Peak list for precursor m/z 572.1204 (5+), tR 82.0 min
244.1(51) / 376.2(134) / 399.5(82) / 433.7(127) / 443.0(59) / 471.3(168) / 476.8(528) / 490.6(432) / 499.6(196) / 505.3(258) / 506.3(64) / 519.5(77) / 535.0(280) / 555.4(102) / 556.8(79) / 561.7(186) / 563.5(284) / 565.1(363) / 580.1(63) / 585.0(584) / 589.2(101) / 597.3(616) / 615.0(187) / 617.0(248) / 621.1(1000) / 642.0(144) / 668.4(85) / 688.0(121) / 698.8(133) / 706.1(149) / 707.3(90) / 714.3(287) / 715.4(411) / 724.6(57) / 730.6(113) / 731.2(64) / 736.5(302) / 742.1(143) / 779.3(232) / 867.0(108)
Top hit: (tmt)-VLLIESLATMEPDSRPELQEK(tmt) - 99%
Calculated mass: 2855.5720 Da; Matched intensity: 54%; Bonds covered: 10 of 20; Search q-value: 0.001; Residues whose order the peaks leave open: V1-L3, E5-S6, M10-E11, P12-S14, R15-Q19
Assigned peaks:
* 376.2 = y1
* 443.0 = b6²⁺
* 476.8 = y10³⁺
* 505.3 = y2
* 506.3 = y2 13C
* 535.0 = b8²⁺
* 555.4 = b3
* 563.5 = y12³⁺
* 565.1 = y7²⁺
* 597.3 = y13³⁺
* 621.1 = y14³⁺
* 642.0 = b10-H2O²⁺
* 668.4 = b4
* 714.3 = y10²⁺
* 715.4 = b11²⁺
* 730.6 = y17³⁺

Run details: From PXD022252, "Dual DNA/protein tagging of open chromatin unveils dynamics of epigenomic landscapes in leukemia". Sample source (organism): Homo sapiens. The sample: material: nuclear lysate; extract: streptavidin enrichment of biotin-tagged chromatin proteins. Proteolysis: trypsin. Mass spectrometer LTQ Orbitrap, fragmentation CID. Fragments were measured at unit resolution, so match them within 0.5 m/z.